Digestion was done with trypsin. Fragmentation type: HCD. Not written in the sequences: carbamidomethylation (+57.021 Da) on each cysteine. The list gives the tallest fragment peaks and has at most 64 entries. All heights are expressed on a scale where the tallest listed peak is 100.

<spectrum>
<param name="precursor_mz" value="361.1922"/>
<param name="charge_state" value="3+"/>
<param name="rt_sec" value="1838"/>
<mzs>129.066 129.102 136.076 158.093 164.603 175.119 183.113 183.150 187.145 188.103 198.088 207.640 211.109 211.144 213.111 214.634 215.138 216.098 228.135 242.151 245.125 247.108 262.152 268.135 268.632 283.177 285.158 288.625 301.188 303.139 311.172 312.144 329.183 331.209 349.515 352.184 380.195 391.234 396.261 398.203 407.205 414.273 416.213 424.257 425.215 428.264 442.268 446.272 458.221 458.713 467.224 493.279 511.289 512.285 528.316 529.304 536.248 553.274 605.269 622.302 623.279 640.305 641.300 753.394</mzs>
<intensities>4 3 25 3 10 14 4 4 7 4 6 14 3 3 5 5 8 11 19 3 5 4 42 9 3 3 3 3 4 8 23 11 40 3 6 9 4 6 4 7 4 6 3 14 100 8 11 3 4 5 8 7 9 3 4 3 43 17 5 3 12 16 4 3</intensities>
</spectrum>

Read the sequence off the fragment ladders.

For precursor m/z 361.1922 and charge 3+: neutral mass 1080.555 Da.

y series | from C-terminus | start H2O + H+ (19.018):
y1 175.119: +156.101 = R
y2 262.152: +87.033 = S
y3 425.215: +163.063 = Y
y4 553.274: +128.059 = Q
y5 640.305: +87.031 = S
y6 753.394: +113.089 = L/I
Mass difference, last y ion to MH+: 328.17 = an unresolved gap

b-ion ladder, read starting at the N-terminus, from a single proton (1.007):
b2 228.135: +227.128 = perhaps A + R, or L/I + N, or Q + V (order unknown)
b3 329.183: +101.048 = T
b4 442.268: +113.085 = L/I
b5 529.304: +87.036 = S

Combined: (227.128 Da)TLSQYSR. These steps give only the mass of each gap. Leu and Ile weigh the same, so both are written L.

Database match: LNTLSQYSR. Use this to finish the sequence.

The gap of 227.128 is LN, calculated 227.127.
Total: 1080.556 Da calculated, 1080.555 Da from the precursor.

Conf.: 99%
Fragment ions: 136.08 -> immonium Y, 158.09 -> y1-NH3, 175.12 -> y1, 187.15 -> TL-CO internal, 188.10 -> NT-CO internal, 198.09 -> NT-H2O internal, 211.11 -> b2-NH3, 213.11 -> y3²⁺, 215.14 -> TL internal, 216.10 -> NT internal, 228.14 -> b2, 245.13 -> y2-NH3, 262.15 -> y2, 268.14 -> y4-H2O²⁺, 301.19 -> a3, 311.17 -> b3-H2O, 312.14 -> y5-NH3²⁺, 329.18 -> b3, 407.21 -> y3-H2O, 414.27 -> a4, 416.21 -> NTLS internal, 424.26 -> b4-H2O, 425.22 -> y3, 442.27 -> b4, 511.29 -> b5-H2O, 529.30 -> b5, 536.25 -> y4-NH3, 553.27 -> y4, 623.28 -> y5-NH3, 640.31 -> y5, 753.39 -> y6